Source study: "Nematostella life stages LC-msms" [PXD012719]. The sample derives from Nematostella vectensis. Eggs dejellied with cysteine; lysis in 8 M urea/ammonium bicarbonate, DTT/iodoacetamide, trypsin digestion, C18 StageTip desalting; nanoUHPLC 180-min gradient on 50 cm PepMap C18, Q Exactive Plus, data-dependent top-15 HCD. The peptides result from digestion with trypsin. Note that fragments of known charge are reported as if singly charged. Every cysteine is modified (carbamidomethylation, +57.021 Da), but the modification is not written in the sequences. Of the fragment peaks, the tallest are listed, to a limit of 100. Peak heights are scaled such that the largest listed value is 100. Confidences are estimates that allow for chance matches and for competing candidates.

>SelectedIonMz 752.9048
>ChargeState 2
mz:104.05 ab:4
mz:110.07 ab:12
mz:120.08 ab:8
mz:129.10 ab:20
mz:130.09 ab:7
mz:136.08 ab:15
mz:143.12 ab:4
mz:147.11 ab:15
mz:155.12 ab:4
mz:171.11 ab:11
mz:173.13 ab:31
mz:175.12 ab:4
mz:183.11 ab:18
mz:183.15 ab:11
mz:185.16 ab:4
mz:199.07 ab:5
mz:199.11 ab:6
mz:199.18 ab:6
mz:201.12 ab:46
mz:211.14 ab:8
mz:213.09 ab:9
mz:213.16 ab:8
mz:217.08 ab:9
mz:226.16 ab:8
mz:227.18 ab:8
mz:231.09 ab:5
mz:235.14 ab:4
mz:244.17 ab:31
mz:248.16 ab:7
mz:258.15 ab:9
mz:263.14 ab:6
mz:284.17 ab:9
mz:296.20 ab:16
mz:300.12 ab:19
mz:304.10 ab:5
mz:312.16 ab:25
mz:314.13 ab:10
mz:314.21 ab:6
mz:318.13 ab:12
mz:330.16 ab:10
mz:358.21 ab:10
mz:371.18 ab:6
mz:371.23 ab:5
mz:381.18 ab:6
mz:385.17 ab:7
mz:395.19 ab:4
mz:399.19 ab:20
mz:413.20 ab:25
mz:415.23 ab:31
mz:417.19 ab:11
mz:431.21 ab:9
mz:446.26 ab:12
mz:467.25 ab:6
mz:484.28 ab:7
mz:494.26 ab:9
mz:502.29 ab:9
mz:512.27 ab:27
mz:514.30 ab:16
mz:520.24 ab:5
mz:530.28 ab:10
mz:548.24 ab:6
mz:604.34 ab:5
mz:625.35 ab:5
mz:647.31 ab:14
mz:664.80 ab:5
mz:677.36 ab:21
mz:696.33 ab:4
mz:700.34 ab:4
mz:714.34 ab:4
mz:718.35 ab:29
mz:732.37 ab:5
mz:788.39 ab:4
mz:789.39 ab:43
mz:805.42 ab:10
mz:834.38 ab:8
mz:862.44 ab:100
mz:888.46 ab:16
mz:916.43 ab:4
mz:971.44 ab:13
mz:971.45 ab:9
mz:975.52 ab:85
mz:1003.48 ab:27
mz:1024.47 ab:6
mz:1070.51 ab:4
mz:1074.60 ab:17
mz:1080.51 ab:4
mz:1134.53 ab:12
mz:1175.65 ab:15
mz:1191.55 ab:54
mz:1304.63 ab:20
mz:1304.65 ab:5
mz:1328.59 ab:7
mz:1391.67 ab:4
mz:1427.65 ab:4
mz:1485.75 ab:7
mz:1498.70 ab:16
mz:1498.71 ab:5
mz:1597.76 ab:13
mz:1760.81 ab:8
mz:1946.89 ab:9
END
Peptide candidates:
#1 LSETVLGQYVGNPK, 99%
Modifications: none | Elemental formula: C67H109N17O22 | Monoisotopic mass: 1503.7933 Da | Explained intensity: 55% | Cleavages seen: 12 of 13 | Protein: Glucose-6-phosphate 1-dehydrogenase (NEMVEDRAFT_v1g246951, A7SRK6) | Residues: 233-246 | Stretches of unproven order: L1-S2
Fragment assignments: 147.11 [y1 +K]; 244.17 [y2 +P]; 358.21 [y3 +N]; 415.23 [y4 +G]; 514.30 [y5 +V]; 677.36 [y6 +Y]; 805.42 [y7 +Q]; 862.44 [y8 +G]; 975.52 [y9 +L]; 1074.60 [y10 +V]; 1175.65 [y11 +T]; 201.12 [b2 +LS]; 330.16 [b3 +E]; 431.21 [b4 +T]; 530.28 [b5 +V]; 129.10 [y1-18]; 130.09 [y1-17]; 226.16 [y2-18]; 788.39 [y7-17]; 183.11 [b2-18]; 312.16 [b3-18]; 413.20 [b4-18]; 512.27 [b5-18]; 625.35 [b6-18]; 173.13 [a2]; 502.29 [a5]; 143.12 [internal LG-28]; 171.11 [internal LG]; 185.16 [internal VL-28]; 199.07 [internal SE-18]; 213.16 [internal VL]; 217.08 [internal SE]; 235.14 [internal YV-28]; 263.14 [internal YV]; 296.20 [internal TVL-18]; 300.12 [internal SET-18]; 314.21 [internal TVL]; 318.13 [internal SET]; 371.23 [internal TVLG]; 136.08 [Y immonium]